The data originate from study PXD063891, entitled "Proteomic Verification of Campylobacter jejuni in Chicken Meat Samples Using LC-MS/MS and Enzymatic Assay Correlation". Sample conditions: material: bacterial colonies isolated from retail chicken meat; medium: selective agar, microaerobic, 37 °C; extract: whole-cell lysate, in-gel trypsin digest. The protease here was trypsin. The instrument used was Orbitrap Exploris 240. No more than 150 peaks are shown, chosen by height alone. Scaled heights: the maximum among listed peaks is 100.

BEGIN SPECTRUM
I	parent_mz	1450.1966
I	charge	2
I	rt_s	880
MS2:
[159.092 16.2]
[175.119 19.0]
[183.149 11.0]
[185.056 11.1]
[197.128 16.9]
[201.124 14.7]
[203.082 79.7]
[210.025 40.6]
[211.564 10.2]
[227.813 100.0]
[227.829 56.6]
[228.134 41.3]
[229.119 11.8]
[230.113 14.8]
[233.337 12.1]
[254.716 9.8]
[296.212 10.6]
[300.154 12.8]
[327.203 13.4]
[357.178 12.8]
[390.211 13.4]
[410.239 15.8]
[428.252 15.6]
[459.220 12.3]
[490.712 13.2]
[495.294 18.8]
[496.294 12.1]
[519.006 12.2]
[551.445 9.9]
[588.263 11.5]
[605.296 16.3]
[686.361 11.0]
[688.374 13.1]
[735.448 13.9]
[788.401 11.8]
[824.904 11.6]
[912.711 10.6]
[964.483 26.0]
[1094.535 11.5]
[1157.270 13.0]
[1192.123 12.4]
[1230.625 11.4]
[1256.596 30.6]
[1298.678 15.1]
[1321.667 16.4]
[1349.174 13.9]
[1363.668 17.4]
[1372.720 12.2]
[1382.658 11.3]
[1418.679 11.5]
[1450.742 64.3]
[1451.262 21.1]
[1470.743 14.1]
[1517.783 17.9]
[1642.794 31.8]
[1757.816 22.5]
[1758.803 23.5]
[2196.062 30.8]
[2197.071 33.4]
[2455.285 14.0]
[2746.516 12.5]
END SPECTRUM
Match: VQVTFEPLEVDGDTIYEFENAITGGR
Chance of being right: 0.90
Precursor mass error: -4.7 ppm
Share of listed intensity explained: 27%
Measured neutral mass: 2898.379 Da
Order taken from the database: V1-Q2, F5-E6, P7-V10, G12-D13, T14-I15, Y16-E17, F18-E19, N20-I22, T23-G25
Fragment assignments:
228.134,b2
2197.071,y20 isotope
1642.794,y15
2196.062,y20
1256.596,y11
964.483,y9
1757.816,y16
175.119,y1
410.239,b4-H2O
428.252,b4
1470.743,y13
390.211,y4
327.203,b3
688.374,y7
686.361,b6-H2O